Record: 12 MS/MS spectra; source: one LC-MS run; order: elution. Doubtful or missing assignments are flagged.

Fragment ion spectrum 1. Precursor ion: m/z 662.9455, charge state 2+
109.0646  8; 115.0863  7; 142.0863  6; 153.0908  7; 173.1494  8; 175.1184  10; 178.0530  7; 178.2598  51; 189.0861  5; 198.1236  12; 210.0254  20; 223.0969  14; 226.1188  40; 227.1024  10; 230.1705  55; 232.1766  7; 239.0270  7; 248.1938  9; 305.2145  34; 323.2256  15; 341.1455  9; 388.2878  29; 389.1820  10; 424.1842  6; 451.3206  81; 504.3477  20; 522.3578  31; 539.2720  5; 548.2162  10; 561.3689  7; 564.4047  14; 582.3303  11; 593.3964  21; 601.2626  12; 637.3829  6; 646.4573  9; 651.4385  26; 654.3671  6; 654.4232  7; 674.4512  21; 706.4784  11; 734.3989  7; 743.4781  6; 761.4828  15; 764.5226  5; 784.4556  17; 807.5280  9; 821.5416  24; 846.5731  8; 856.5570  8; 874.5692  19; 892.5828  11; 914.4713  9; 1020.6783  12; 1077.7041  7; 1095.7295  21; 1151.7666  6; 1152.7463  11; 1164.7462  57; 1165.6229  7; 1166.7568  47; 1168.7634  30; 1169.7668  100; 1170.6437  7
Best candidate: [TMTpro]-KAGLSLK[TMTpro]
P(correct): 50%
Lower-ranked matches: K[TMTpro]AGLSLK[TMTpro] (prob. 40%)
The doubt is over which residue is modified.
Labelled peaks, assuming the first: 451.3206 [y1]; 564.4047 [y2]; 651.4385 [y3]; 764.5226 [y4]; 821.5416 [y5]; 892.5828 [y6]; 504.3477 [b2]; 561.3689 [b3]; 674.4512 [b4]; 761.4828 [b5]; 874.5692 [b6]; 743.4781 [b5-H2O]; 856.5570 [b6-H2O]; 646.4573 [a4]; 846.5731 [a6]; 305.2145 [whole tag]

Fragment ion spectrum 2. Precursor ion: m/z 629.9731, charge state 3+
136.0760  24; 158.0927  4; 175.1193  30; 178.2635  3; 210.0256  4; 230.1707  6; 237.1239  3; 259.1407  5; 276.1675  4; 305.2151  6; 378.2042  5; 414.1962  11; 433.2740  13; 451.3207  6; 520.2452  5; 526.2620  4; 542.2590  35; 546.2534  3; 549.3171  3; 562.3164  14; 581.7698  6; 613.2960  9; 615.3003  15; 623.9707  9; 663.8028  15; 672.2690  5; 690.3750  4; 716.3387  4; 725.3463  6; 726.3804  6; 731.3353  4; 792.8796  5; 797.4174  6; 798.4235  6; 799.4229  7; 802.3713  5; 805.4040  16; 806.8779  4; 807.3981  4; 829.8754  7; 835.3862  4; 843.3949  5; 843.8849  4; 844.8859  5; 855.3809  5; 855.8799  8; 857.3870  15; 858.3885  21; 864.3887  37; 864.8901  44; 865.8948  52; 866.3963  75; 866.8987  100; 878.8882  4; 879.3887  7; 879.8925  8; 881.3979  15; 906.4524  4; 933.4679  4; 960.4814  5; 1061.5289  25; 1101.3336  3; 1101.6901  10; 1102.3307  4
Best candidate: [TMTpro]-QEQDTYALSSYTR plus a sodium ion in place of a proton (+21.982 Da), site not determined
P(correct): 90%
Lower-ranked matches: nothing close
Labelled peaks: 175.1193 [y1]; 276.1675 [y2]; 526.2620 [y4]; 613.2960 [y5]; 726.3804 [y6]; 797.4174 [y7]; 960.4814 [y8]; 1061.5289 [y9]; 663.8028 [y11^2+]; 433.2740 [b1]; 562.3164 [b2]; 690.3750 [b3]; 158.0927 [y1-NH3]; 259.1407 [y2-NH3]; 623.9707 [precursor-H2O^3+]; 136.0760 [Imm-Y]; 305.2151 [whole tag]; 798.4235 [y7 13C]

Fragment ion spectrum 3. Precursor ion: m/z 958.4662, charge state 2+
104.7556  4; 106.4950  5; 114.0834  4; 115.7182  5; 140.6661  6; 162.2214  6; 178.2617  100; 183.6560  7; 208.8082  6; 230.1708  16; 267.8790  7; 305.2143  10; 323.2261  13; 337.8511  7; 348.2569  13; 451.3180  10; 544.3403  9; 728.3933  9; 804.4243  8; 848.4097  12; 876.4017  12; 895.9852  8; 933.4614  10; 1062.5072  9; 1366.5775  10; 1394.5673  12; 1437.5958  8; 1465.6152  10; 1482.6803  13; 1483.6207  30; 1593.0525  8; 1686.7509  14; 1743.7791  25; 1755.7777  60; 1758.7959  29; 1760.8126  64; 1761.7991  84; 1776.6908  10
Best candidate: [TMTpro]-EQYEEEMEAK[TMTpro], carrying a sodium ion in place of a proton (+21.982 Da) at an undetermined site
P(correct): 40%
Lower-ranked matches: nothing close
Labelled peaks: 451.3180 [y1]; 804.4243 [y4]; 933.4614 [y5]; 1062.5072 [y6]; 1482.6803 [y9]; 1394.5673 [b8]; 1465.6152 [b9]; 1366.5775 [a8]; 305.2143 [whole tag]

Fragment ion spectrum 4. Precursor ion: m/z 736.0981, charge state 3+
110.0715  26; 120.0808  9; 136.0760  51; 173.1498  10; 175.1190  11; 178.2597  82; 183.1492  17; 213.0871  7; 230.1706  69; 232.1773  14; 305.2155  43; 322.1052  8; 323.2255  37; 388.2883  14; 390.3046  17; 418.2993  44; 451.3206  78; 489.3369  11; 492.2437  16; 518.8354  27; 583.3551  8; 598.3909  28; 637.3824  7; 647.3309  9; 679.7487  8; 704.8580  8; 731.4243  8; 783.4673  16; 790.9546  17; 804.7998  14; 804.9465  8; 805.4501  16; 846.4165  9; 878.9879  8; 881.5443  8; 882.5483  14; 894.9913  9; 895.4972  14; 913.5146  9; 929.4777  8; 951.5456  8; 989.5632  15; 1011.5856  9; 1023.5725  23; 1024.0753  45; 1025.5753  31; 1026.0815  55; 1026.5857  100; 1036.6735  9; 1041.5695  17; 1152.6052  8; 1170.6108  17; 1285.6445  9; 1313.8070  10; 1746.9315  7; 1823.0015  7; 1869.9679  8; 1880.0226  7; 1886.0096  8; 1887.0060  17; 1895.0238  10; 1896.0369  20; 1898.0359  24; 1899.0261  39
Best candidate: [TMTpro]-IAK[TMTpro]DEGAN[Ammonia-loss]AFFK[TMTpro]
P(correct): 70%
Lower-ranked matches: nothing close
Labelled peaks: 451.3206 [y1]; 598.3909 [y2]; 913.5146 [y5]; 1041.5695 [y7]; 1170.6108 [y8]; 1285.6445 [y9]; 894.9913 [y11^2+]; 418.2993 [b1]; 489.3369 [b2]; 1036.6735 [b4]; 518.8354 [b4^2+]; 583.3551 [b5^2+]; 731.4243 [b9^2+]; 804.9465 [b10^2+]; 1152.6052 [y8-H2O]; 390.3046 [a1]; 120.0808 [Imm-F]; 305.2155 [whole tag]; 805.4501 [b10^2+ 13C]; 895.4972 [y11^2+ 13C]

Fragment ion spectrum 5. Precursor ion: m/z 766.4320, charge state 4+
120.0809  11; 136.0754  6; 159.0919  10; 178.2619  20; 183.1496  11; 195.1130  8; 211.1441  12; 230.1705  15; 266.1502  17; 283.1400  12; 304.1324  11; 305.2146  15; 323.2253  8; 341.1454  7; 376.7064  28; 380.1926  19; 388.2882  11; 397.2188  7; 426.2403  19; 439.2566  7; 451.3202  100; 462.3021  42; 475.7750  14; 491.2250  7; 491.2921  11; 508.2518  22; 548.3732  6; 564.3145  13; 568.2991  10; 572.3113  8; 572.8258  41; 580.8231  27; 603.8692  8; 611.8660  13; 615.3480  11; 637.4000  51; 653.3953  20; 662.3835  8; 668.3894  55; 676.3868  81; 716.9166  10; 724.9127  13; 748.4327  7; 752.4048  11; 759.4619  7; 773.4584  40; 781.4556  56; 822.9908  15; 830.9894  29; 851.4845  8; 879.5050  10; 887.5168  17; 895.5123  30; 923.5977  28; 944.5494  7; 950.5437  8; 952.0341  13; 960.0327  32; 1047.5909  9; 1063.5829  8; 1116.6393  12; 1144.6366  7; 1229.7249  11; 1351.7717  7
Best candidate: [TMTpro]-WK[TMTpro]PW[Oxidation]EPLVEEPPANQWK[TMTpro]
P(correct): 55%
Lower-ranked matches: [TMTpro]-WK[TMTpro]P[Oxidation]WEPLVEEPPANQWK[TMTpro] (prob. 15%)
The doubt is over which residue is modified.
Labelled peaks, assuming the first: 451.3202 [y1]; 637.4000 [y2]; 879.5050 [y4]; 950.5437 [y5]; 475.7750 [y5^2+]; 1047.5909 [y6]; 1144.6366 [y7]; 572.8258 [y7^2+]; 491.2921 [b1]; 923.5977 [b2]; 462.3021 [b2^2+]; 611.8660 [b4^2+]; 1351.7717 [b5]; 676.3868 [b5^2+]; 724.9127 [b6^2+]; 781.4556 [b7^2+]; 830.9894 [b8^2+]; 895.5123 [b9^2+]; 960.0327 [b10^2+]; 748.4327 [y3-NH3]; 564.3145 [y7-NH3^2+]; 183.1496 [internal-PL-CO]; 195.1130 [internal-PP]; 211.1441 [internal-PL]; 266.1502 [internal-PPA]; 283.1400 [internal-PAN]; 380.1926 [internal-PPAN]; 439.2566 [internal-EPLV]; 508.2518 [internal-PPANQ]; 568.2991 [internal-PLVEE]; 159.0919 [Imm-W]; 305.2146 [whole tag]

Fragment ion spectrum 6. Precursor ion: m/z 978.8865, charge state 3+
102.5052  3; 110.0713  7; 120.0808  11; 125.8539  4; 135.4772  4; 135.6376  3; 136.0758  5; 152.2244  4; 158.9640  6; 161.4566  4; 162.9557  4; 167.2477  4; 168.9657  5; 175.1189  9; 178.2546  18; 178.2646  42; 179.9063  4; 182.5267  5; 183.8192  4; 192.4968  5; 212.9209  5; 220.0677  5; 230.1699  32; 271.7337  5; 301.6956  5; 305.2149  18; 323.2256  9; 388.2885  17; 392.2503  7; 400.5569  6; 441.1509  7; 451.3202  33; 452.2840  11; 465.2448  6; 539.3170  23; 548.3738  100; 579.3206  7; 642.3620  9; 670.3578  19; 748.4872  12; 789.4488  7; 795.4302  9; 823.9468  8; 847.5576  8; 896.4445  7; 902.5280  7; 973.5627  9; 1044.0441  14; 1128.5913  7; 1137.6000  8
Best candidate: [TMTpro]-FSMPGFK[TMTpro]GEGPEVDVSLPK[TMTpro] isolated at M+1
P(correct): 99%
Lower-ranked matches: nothing close
Modified residues: a TMTpro tag on the N-terminus, a TMTpro tag on K7 and a TMTpro tag on K19 | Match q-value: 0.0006 | Stretches of unproven order: P4-E9, P11-D14, S16-L17
Labelled peaks: 451.3202 [y1]; 548.3738 [y2]; 748.4872 [y4]; 847.5576 [y5]; 452.2840 [b1]; 539.3170 [b2]; 670.3578 [b3]; 795.4302 [b9^2+]; 823.9468 [b10^2+]; 1044.0441 [b14^2+]; 973.5627 [y13-NH3^2+]; 642.3620 [a3]; 120.0808 [Imm-F]; 305.2149 [whole tag]

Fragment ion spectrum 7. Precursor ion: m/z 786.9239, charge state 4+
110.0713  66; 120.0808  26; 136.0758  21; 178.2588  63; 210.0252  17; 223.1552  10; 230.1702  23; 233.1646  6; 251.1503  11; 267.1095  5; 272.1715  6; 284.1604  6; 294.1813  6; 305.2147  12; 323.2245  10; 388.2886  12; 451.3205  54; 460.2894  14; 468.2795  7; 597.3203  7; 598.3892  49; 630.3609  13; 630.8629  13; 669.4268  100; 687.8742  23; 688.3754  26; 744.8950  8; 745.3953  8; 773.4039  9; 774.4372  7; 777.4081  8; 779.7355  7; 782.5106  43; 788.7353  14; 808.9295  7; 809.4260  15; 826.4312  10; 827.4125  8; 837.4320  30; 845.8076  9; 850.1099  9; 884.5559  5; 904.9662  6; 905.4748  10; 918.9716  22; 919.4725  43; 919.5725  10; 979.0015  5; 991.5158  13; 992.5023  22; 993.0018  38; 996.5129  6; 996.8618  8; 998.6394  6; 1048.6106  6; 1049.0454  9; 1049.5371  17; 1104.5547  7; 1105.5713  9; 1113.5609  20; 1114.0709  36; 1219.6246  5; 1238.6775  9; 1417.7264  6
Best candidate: [TMTpro]-YETEK[TMTpro]N[Deamidated]NGAGYFLEHLAFK[TMTpro]
P(correct): 75%
Lower-ranked matches: [TMTpro]-YETEK[TMTpro]NN[Deamidated]GAGYFLEHLAFK[TMTpro] (prob. 20%)
The doubt is over which residue is modified.
Labelled peaks, assuming the first: 451.3205 [y1]; 598.3892 [y2]; 669.4268 [y3]; 782.5106 [y4]; 919.5725 [y5]; 460.2894 [y5^2+]; 1048.6106 [y6]; 468.2795 [b1]; 597.3203 [b2]; 827.4125 [b4]; 630.3609 [b5^2+]; 687.8742 [b6^2+]; 744.8950 [b7^2+]; 773.4039 [b8^2+]; 808.9295 [b9^2+]; 837.4320 [b10^2+]; 918.9716 [b11^2+]; 992.5023 [b12^2+]; 1049.0454 [b13^2+]; 1113.5609 [b14^2+]; 1104.5547 [b14-H2O^2+]; 223.1552 [internal-HL-CO]; 251.1503 [internal-HL]; 267.1095 [internal-EH]; 110.0713 [Imm-H]; 120.0808 [Imm-F]; 136.0758 [Imm-Y]; 305.2147 [whole tag]; 630.8629 [b5^2+ 13C]; 688.3754 [b6^2+ 13C]; 745.3953 [b7^2+ 13C]; 919.4725 [b11^2+ 13C]; 993.0018 [b12^2+ 13C]; 1114.0709 [b14^2+ 13C]

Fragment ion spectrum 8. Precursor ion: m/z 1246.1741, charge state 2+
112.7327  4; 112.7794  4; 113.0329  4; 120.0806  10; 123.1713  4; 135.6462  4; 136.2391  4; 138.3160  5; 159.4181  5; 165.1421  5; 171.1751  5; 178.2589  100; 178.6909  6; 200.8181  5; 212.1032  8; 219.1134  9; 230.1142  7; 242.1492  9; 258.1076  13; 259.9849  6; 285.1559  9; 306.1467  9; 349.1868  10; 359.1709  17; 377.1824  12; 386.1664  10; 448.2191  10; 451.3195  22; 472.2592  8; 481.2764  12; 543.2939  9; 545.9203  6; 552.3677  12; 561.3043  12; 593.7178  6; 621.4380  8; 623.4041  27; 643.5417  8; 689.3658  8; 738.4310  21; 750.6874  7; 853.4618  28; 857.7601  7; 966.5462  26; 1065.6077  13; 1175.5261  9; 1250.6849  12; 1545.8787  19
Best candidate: ASAFALQEQPVVNAVIDDATK[TMTpro]
P(correct): 99%
Lower-ranked matches: nothing close
Modified residues: a TMTpro tag on K21 | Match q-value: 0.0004 | Stretches of unproven order: A1-A3, E8-Q9, P10-V12, N13-A14
Labelled peaks: 451.3195 [y1]; 552.3677 [y2]; 623.4041 [y3]; 738.4310 [y4]; 853.4618 [y5]; 966.5462 [y6]; 1065.6077 [y7]; 1250.6849 [y9]; 1545.8787 [y12]; 230.1142 [b3]; 377.1824 [b4]; 448.2191 [b5]; 561.3043 [b6]; 689.3658 [b7]; 212.1032 [b3-H2O]; 359.1709 [b4-H2O]; 543.2939 [b6-H2O]; 349.1868 [a4]; 219.1134 [internal-AF]; 242.1492 [internal-LQ]; 258.1076 [internal-QE]; 285.1559 [internal-VNA]; 306.1467 [internal-SAF]; 386.1664 [internal-QEQ]; 481.2764 [internal-PVVNA]; 120.0806 [Imm-F]

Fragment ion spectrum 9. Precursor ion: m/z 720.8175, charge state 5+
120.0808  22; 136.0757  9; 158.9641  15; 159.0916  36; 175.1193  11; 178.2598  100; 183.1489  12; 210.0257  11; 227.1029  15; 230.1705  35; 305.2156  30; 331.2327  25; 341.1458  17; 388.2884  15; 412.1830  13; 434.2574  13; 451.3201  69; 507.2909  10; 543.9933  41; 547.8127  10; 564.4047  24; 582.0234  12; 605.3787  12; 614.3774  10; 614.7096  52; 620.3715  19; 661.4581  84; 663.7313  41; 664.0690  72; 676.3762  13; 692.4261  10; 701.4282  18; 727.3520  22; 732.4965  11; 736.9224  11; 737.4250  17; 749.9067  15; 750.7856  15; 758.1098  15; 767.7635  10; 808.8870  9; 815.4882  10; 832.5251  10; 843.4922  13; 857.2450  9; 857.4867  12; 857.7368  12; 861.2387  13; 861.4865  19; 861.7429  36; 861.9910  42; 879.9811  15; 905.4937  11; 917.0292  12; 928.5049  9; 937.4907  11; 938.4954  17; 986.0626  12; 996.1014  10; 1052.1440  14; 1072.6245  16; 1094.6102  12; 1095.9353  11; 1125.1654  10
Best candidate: [TMTpro]-ESK[TMTpro]K[TMTpro]EDLVFIFWAPENAPLK[TMTpro] + a sodium ion in place of a proton (+21.982 Da) (site open)
P(correct): 90%
Lower-ranked matches: nothing close
Labelled peaks: 451.3201 [y1]; 564.4047 [y2]; 661.4581 [y3]; 331.2327 [y3^2+]; 732.4965 [y4]; 1094.6102 [y7]; 547.8127 [y7^2+]; 676.3762 [y9^2+]; 749.9067 [y10^2+]; 879.9811 [y12^2+]; 986.0626 [y14^2+]; 434.2574 [b1]; 815.4882 [b6^2+]; 543.9933 [b6^3+]; 614.7096 [b8^3+]; 663.7313 [b9^3+]; 701.4282 [b10^3+]; 1125.1654 [b11^2+]; 120.0808 [Imm-F]; 159.0916 [Imm-W]; 305.2156 [whole tag]; 664.0690 [b9^3+ 13C]

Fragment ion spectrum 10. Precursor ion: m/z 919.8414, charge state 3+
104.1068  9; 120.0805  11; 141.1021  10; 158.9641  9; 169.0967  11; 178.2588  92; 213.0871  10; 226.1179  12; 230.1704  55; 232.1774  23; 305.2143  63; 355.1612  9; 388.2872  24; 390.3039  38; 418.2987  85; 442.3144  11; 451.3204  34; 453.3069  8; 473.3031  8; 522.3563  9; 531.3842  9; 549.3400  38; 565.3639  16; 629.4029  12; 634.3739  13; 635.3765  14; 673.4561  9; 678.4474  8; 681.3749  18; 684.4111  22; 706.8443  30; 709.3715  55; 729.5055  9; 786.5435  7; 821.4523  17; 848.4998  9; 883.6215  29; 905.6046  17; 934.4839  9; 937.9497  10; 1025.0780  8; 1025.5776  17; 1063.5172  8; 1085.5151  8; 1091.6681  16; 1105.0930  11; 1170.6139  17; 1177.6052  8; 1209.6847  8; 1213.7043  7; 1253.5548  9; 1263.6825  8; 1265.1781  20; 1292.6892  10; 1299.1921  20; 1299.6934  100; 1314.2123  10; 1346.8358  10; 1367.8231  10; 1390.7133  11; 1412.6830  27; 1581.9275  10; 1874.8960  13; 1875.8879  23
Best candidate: none found

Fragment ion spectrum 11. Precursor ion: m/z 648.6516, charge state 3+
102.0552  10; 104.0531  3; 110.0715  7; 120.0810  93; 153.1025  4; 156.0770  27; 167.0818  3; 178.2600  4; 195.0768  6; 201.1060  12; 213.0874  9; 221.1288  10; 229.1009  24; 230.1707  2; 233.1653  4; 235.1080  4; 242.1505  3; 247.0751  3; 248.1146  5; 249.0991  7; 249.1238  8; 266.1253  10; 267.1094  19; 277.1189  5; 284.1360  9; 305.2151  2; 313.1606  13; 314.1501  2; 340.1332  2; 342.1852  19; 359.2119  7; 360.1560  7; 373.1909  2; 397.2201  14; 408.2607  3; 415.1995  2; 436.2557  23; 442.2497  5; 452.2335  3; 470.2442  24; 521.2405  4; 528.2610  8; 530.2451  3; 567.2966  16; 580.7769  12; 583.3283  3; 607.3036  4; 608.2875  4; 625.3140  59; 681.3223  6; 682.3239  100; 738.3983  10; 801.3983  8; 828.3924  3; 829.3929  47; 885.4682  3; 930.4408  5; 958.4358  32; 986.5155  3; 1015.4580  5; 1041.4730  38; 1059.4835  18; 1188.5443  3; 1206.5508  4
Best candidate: [TMTpro]-MMDFETFLPMLQH
P(correct): 99%
Lower-ranked matches: nothing close
Modified residues: a TMTpro tag on the N-terminus | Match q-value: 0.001 | Specificity: one end was not made by the enzyme | Stretches of unproven order: none
Labelled peaks: 156.0770 [y1]; 284.1360 [y2]; 397.2201 [y3]; 528.2610 [y4]; 625.3140 [y5]; 313.1606 [y5^2+]; 738.3983 [y6]; 885.4682 [y7]; 986.5155 [y8]; 436.2557 [b1]; 567.2966 [b2]; 682.3239 [b3]; 829.3929 [b4]; 958.4358 [b5]; 1059.4835 [b6]; 1206.5508 [b7]; 266.1253 [y2-H2O]; 267.1094 [y2-NH3]; 608.2875 [y5-NH3]; 1041.4730 [b6-H2O]; 1188.5443 [b7-H2O]; 408.2607 [a1]; 801.3983 [a4]; 930.4408 [a5]; 201.1060 [internal-PM-CO]; 221.1288 [internal-TF-CO]; 229.1009 [internal-PM]; 242.1505 [internal-LQ]; 247.0751 [internal-MD]; 249.1238 [internal-TF]; 277.1189 [internal-FE]; 342.1852 [internal-LPM]; 373.1909 [internal-MLQ]; 470.2442 [internal-PMLQ]; 102.0552 [Imm-E]; 104.0531 [Imm-M]; 110.0715 [Imm-H]; 120.0810 [Imm-F]; 305.2151 [whole tag]

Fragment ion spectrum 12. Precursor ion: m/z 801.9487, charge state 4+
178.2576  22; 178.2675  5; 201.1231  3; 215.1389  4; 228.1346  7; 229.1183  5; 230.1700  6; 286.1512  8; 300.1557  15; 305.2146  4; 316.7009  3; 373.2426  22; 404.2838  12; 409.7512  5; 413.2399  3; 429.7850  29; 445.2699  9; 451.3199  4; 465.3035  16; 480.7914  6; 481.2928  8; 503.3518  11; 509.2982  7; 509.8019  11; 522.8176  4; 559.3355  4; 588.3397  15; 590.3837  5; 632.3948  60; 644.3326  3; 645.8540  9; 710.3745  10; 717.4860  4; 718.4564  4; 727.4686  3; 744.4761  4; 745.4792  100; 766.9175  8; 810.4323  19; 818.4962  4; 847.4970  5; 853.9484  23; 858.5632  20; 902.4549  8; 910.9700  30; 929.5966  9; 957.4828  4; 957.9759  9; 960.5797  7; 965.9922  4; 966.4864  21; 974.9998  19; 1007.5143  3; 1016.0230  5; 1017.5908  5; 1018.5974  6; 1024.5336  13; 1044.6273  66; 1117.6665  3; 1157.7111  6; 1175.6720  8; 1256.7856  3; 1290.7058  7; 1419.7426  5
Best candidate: [TMTpro]-VVELLADIVQNSSLEDSQIEK[TMTpro]E[Dehydrated]R
P(correct): 85%
Lower-ranked matches: nothing close
Modified residues: a TMTpro tag on the N-terminus, a TMTpro tag on K21 and dehydration on E22 | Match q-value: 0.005 | Stretches of unproven order: S17-Q18, E22-R23
Labelled peaks: 286.1512 [y2]; 718.4564 [y3]; 847.4970 [y4]; 960.5797 [y5]; 480.7914 [y5^2+]; 1175.6720 [y7]; 588.3397 [y7^2+]; 1290.7058 [y8]; 645.8540 [y8^2+]; 1419.7426 [y9]; 710.3745 [y9^2+]; 766.9175 [y10^2+]; 810.4323 [y11^2+]; 853.9484 [y12^2+]; 910.9700 [y13^2+]; 974.9998 [y14^2+]; 1024.5336 [y15^2+]; 404.2838 [b1]; 503.3518 [b2]; 632.3948 [b3]; 745.4792 [b4]; 858.5632 [b5]; 929.5966 [b6]; 1044.6273 [b7]; 1157.7111 [b8]; 1256.7856 [b9]; 902.4549 [y13-NH3^2+]; 965.9922 [y14-H2O^2+]; 966.4864 [y14-NH3^2+]; 1016.0230 [y15-NH3^2+]; 727.4686 [b4-H2O]; 717.4860 [a4]; 201.1231 [internal-SL]; 228.1346 [internal-VQ]; 229.1183 [internal-VE]; 300.1557 [internal-LAD]; 413.2399 [internal-LLAD]; 305.2146 [whole tag]

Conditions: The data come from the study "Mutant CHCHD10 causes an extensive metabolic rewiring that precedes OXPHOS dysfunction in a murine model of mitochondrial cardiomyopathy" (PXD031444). This sample is of Mus musculus origin. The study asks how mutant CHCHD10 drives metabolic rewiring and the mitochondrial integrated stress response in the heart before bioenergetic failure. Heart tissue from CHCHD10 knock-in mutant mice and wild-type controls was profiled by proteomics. Sample conditions: material: heart. The protein sample was treated with trypsin for digestion. Instrument and fragmentation method: Orbitrap Fusion Lumos, HCD.